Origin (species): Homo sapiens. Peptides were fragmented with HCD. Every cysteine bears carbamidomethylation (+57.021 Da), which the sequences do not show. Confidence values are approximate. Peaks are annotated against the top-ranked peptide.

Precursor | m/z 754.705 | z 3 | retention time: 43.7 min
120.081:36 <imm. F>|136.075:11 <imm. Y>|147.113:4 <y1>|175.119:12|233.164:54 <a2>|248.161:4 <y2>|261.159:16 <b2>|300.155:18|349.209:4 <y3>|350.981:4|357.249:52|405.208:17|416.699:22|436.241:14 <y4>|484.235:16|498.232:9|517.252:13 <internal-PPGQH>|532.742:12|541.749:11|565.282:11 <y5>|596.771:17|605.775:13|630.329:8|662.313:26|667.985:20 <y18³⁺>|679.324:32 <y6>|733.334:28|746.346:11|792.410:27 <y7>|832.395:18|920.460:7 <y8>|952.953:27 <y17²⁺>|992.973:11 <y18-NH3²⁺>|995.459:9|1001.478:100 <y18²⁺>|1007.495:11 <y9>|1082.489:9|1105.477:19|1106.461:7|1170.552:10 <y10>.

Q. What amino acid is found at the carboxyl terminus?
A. Lysine (K).

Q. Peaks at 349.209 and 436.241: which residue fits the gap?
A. The observed gap, 87.032, agrees with the residue mass of serine (S), 87.032.

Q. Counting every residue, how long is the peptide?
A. 20 amino acid residues.

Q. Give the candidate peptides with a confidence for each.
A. FLPPGQHLSDYSQLNESTTK
Confidence: high